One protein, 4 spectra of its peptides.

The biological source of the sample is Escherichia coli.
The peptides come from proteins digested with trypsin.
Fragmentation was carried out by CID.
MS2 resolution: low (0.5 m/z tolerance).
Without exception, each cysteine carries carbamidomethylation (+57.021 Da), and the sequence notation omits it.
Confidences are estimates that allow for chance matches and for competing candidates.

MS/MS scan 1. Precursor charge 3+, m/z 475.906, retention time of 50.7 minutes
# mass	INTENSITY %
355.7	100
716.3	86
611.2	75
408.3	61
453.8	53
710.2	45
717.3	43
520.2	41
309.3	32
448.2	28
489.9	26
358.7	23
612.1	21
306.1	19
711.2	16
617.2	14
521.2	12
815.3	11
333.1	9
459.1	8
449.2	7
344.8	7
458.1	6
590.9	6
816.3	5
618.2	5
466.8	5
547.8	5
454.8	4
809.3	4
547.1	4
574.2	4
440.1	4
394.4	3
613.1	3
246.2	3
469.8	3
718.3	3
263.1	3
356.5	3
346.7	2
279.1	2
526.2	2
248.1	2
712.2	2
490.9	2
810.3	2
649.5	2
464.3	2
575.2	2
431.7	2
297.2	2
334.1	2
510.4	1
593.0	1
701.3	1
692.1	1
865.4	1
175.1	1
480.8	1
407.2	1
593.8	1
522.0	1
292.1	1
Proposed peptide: KYDIPVVM(diox)DSAR 0.90
Peak identities: 246.2 = y2, 333.1 = y3, 448.2 = y4, 611.2 = y5, 306.1 = y5++, 710.2 = y6, 355.7 = y6++, 809.3 = y7, 453.8 = y8++, 520.2 = b4, 617.2 = b5, 309.3 = b5++, 716.3 = b6, 358.7 = b6++, 815.3 = b7, 408.3 = b7++, 489.9 = b8++, 547.1 = b9++, 590.9 = b10++, 449.2 = y4 M+1, 521.2 = b4 M+1, 612.1 = y5 M+1, 618.2 = b5 M+1, 711.2 = y6 M+1, 717.3 = b6 M+1, 810.3 = y7 M+1, 816.3 = b7 M+1

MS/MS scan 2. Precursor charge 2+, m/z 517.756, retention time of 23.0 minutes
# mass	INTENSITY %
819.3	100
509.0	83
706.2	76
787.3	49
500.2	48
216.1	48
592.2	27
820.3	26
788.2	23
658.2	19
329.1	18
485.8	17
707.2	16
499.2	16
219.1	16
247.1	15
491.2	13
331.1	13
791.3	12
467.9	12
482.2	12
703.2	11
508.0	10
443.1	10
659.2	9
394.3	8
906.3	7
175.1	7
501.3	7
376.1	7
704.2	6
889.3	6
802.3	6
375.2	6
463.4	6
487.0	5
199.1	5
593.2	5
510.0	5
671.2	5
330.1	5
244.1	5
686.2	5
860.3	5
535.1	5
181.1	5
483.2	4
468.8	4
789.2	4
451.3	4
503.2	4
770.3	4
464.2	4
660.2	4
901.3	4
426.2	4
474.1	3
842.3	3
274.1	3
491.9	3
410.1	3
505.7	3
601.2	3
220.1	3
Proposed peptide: SQINGCTVR 0.99
Peak identities: 175.1 = y1, 274.1 = y2, 375.2 = y3, 535.1 = y4, 592.2 = y5, 706.2 = y6, 819.3 = y7, 410.1 = y7++, 216.1 = b2, 329.1 = b3, 443.1 = b4, 500.2 = b5, 660.2 = b6, 860.3 = b8, 802.3 = y7-NH3, 199.1 = b2-NH3, 426.2 = b4-NH3, 482.2 = b5-H2O, 842.3 = b8-H2O, 509.0 = prec-H2O++, 501.3 = b5 M+1, 593.2 = y5 M+1, 707.2 = y6 M+1, 820.3 = y7 M+1

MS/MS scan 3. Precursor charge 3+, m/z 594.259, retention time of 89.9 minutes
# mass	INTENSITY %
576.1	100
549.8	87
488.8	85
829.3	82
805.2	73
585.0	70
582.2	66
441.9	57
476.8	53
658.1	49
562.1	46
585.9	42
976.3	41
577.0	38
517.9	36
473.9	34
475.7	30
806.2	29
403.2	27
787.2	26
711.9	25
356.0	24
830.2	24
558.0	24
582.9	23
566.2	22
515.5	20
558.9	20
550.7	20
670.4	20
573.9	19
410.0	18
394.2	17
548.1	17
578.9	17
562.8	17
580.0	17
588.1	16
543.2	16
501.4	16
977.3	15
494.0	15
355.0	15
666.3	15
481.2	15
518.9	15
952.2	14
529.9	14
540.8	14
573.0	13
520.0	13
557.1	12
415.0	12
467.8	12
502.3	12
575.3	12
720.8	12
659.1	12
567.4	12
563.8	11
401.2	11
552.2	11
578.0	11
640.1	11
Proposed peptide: M(ox)VAFSNYFFDTTQGH 0.99
Peak identities: 543.2 = y5, 658.1 = y6, 805.2 = y7, 403.2 = y7++, 952.2 = y8, 476.8 = y8++, 552.2 = b5, 666.3 = b6, 829.3 = b7, 415.0 = b7++, 976.3 = b8, 488.8 = b8++, 562.1 = b9++, 670.4 = b11++, 720.8 = b12++, 640.1 = y6-H2O, 711.9 = b12-H2O++, 659.1 = y6 M+1, 806.2 = y7 M+1, 830.2 = b7 M+1, 977.3 = b8 M+1

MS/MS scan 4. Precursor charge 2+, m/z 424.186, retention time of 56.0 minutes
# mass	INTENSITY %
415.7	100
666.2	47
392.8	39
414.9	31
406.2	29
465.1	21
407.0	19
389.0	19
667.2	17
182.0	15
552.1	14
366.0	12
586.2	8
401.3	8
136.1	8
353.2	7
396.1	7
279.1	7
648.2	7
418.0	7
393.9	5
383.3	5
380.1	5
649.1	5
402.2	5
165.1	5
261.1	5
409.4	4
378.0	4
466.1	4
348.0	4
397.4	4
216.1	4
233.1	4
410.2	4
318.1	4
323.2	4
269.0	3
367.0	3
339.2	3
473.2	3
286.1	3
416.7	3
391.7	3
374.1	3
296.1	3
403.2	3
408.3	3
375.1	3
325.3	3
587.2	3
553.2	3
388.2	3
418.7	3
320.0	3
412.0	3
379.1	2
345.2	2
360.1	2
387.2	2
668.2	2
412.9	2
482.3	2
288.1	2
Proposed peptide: M(ox)VAFSNY 0.90
Peak identities: 182.0 = y1, 296.1 = y2, 318.1 = b3, 465.1 = b4, 552.1 = b5, 666.2 = b6, 366.0 = y3-NH3, 648.2 = b6-H2O, 414.9 = prec-H2O++, 136.1 = immonium Y, 367.0 = y3-NH3 M+1, 466.1 = b4 M+1, 553.2 = b5 M+1, 667.2 = b6 M+1

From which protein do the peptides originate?
Tryptophanase (tnaA, Q8XB34).

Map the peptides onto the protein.
MVAFSNY (128-134), MVAFSNYFFDTTQGH (128-142), SQINGCTVR (143-151), KYDIPVVMDSAR (219-230).

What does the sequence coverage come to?
Out of 471 residues, 36; that is 8%.